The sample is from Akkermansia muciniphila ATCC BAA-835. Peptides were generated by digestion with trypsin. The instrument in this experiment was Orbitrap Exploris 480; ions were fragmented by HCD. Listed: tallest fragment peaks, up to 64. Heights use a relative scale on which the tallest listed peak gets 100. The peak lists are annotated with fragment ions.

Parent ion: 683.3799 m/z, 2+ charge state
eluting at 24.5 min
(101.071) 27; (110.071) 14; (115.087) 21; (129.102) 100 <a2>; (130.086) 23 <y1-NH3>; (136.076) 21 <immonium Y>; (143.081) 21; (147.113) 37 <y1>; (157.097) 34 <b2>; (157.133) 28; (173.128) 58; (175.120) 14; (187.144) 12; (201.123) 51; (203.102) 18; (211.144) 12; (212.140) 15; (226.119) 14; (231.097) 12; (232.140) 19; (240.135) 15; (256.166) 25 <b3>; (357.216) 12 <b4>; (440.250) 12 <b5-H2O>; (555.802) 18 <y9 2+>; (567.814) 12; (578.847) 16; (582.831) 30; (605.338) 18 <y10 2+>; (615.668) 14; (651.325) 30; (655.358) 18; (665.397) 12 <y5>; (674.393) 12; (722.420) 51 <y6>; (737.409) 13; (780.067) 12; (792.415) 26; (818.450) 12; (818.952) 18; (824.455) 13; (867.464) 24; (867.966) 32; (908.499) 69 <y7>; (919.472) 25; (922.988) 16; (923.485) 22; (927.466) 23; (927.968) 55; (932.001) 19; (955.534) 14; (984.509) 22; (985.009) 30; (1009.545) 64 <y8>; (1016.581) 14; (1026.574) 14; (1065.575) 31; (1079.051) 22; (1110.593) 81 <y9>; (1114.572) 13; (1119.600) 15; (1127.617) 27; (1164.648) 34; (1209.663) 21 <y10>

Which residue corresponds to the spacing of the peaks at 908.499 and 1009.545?
A difference of 101.046 is observed; it matches threonine (T), residue mass 101.048.

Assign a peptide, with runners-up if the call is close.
{"GVVTTWGYNLKK": "99%"}

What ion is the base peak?
Peak at m/z 129.102, assigned a2: the first 2 residues (GV), charge 1+, minus CO.